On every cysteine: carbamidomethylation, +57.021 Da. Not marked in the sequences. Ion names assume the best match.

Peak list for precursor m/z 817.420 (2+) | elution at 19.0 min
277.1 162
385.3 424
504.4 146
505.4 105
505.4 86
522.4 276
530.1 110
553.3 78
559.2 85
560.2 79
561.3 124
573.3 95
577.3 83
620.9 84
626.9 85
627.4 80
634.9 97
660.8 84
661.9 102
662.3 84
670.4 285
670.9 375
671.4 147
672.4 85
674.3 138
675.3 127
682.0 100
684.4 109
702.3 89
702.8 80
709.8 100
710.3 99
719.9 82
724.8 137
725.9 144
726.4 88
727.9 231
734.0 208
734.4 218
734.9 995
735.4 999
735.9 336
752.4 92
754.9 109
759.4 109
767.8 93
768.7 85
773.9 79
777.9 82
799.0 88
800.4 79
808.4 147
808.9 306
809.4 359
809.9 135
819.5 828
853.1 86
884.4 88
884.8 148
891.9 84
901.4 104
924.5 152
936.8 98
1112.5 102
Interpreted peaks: 627.4 = y5; 726.4 = y6; 1112.5 = y10; 385.3 = b3; 522.4 = b4; 734.4 = b6; 734.9 = b13(2+); 277.1 = y2-H2O; 504.4 = b4-H2O; 808.4 = parent-H2O(2+)
Potential peptides:
1. KKKHPDSSVNFAEF | near certain, 99%
Modified residues: none | Molecular formula: C74H112N20O22 | Theoretical neutral mass: 1632.8260 Da | Bonds covered: 6 of 13 | Source protein: High mobility group protein B2 (HMGB2, P26583) | Location: 28-41 | Organism: Homo sapiens | Residues the ladder does not order: P5-D6, N10-E13

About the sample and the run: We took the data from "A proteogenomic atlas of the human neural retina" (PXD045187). This one is from Homo sapiens. Sample conditions: material: neural retina; clinical group: healthy (no visual impairment). The peptides come from proteins digested with chymotrypsin. These spectra were measured on timsTOF Pro 2. Expect fragment mass errors of up to 0.5 m/z.